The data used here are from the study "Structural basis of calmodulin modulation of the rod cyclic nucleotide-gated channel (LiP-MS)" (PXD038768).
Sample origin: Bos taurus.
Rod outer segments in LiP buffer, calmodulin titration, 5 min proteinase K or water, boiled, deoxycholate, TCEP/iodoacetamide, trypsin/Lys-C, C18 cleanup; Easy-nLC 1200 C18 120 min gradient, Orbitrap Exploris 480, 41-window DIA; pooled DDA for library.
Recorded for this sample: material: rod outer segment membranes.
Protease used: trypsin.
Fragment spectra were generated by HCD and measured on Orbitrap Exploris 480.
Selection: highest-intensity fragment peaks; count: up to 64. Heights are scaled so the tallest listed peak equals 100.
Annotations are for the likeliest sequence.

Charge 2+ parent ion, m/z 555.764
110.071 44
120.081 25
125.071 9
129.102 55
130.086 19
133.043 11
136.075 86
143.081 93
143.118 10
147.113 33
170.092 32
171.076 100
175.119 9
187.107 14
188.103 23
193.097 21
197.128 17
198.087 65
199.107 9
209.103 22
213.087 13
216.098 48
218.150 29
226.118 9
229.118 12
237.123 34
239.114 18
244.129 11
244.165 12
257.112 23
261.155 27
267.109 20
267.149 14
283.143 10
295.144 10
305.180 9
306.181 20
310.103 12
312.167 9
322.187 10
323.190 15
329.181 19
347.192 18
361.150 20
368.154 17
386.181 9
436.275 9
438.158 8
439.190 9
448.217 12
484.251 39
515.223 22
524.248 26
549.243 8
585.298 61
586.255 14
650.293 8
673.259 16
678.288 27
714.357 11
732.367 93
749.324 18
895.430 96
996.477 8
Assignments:
* 110.071 = imm(H)
* 120.081 = imm(F)
* 129.102 = y(1)-H2O
* 130.086 = y(1)-NH3
* 136.075 = imm(Y)
* 147.113 = y(1)
* 188.103 = a(2)
* 198.087 = b(2)-H2O
* 216.098 = b(2)
* 218.150 = y(2)
* 239.114 = TH internal
* 267.109 = HE internal
* 329.181 = y(3)-H2O
* 347.192 = y(3)
* 361.150 = b(3)-H2O
* 368.154 = THE internal
* 386.181 = FTH internal
* 439.190 = THEA internal
* 448.217 = y(7)(2+)
* 484.251 = y(4)
* 515.223 = FTHE internal
* 549.243 = YFTH internal
* 585.298 = y(5)
* 714.357 = y(6)-H2O
* 732.367 = y(6)
* 895.430 = y(7)
* 996.477 = y(8)
Plausible peptides:
  (+57.02)-GTYFTHEAK 90%
PTMs: carbamidomethylation on the N-terminus
Share of listed intensity explained: 56%
Species: Bos taurus
Order not fixed by the main ion series: none